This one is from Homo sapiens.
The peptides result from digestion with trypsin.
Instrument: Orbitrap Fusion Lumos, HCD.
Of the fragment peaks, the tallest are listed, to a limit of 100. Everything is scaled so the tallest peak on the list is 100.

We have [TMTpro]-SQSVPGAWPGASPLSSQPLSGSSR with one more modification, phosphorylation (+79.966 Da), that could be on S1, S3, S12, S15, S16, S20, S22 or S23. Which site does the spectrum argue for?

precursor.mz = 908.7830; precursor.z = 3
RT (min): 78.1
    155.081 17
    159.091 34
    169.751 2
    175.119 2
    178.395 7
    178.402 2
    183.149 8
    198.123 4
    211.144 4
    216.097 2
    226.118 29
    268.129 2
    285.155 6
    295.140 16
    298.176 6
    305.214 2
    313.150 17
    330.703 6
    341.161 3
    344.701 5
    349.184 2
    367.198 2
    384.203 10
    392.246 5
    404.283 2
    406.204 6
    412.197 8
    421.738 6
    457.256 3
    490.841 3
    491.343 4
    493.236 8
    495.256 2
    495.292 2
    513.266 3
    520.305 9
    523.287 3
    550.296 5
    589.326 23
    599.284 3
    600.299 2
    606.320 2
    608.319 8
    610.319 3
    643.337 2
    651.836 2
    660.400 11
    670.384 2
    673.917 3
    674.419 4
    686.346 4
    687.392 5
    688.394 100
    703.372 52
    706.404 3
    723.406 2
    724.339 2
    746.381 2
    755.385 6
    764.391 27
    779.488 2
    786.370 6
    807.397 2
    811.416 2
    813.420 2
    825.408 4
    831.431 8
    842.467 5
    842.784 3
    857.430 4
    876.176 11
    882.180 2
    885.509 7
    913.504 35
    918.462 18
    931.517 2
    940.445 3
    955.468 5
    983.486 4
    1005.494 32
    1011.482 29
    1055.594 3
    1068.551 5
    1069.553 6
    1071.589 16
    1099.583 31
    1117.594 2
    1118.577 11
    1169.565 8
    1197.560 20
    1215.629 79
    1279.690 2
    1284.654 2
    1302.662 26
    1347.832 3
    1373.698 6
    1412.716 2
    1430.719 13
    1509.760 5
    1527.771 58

Localized to S3: [TMTpro]-SQS[Phospho]VPGAWPGASPLSSQPLSGSSR. Take b1 at 392.246 and b2 at 520.305: this evidence fits S3 and not S1. Compatible with y16^2+ at 764.391, b7 at 1011.482 and y16 at 1527.771: S3. Not compatible: S12. The modification must be on S3, not on S15, to fit y10 at 1005.494, y12 at 1215.629 and y16 at 1527.771.

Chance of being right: 0.99
Ions assigned:
ion	m/z
internal PG	155.08
immonium W	159.09
y1	175.12
internal PL-CO	183.15
internal QP-CO	198.12
internal PL	211.14
internal SQ	216.10
internal QP	226.12
internal SQP-H2O	295.14
internal SPL	298.18
cleaved tag	305.21
internal SQP	313.15
internal WPG	341.16
y3	349.18
b1	392.25
y4	406.20
internal PGAW	412.20
y5	493.24
internal PLSSQ	513.27
b2	520.31
internal PGASPL	523.29
b3-H3PO4	589.33
y6	606.32
y12^2+	608.32
internal PLSSQP	610.32
y13^2+	651.84
y7-NH3	686.35
b4-H3PO4	688.39
y7	703.37
y16-H2O^2+	755.39
y16^2+	764.39
b4	786.37
y8-H2O	813.42
y8	831.43
b6-H3PO4	842.47
y17^2+	857.43
b7-H3PO4	913.50
y9	918.46
b6	940.45
a7	983.49
y10	1005.49
b7	1011.48
b8-H3PO4	1099.58
y11	1118.58
a8	1169.57
b8	1197.56
y12	1215.63
y13-H2O	1284.65
y13	1302.66
y14	1373.70
y15-H2O	1412.72
y15	1430.72
y16-H2O	1509.76
y16	1527.77